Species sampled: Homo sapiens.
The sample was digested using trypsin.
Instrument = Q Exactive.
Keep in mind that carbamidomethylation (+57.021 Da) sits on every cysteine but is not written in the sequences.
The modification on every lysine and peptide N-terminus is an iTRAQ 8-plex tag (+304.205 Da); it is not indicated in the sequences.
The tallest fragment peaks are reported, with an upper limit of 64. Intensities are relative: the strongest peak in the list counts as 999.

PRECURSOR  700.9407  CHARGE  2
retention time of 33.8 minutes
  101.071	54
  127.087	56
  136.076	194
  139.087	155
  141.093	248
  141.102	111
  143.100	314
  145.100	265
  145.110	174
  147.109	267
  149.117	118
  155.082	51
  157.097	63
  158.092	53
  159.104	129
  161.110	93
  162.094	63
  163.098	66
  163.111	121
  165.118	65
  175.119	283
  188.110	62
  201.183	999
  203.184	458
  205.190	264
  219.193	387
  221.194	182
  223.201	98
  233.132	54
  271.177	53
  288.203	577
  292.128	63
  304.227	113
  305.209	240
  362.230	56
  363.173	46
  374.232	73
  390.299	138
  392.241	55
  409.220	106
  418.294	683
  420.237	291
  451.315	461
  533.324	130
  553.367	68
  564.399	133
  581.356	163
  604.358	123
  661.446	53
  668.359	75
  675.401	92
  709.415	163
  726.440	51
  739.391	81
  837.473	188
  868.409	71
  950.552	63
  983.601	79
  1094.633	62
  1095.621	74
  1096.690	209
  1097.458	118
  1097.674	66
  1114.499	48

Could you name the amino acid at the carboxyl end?
K, lysine.

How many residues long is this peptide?
Peptide length = 7 residues.

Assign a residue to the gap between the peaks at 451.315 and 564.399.
They sit 113.084 apart, and that matches leucine or isoleucine (L/I) (residue mass 113.084).

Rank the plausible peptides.
1. LYGAQIK | 95%

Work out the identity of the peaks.
y1 = 451.315, y2 = 564.399, b1 = 418.294, b2 = 581.356, b4 = 709.415, b5 = 837.473, b6 = 950.552, a1 = 390.299, a2 = 553.367, int YGA = 292.128, immonium Q = 101.071, immonium Y = 136.076, whole tag = 305.209

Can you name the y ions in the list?
y1 and y2.

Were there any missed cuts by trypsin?
No.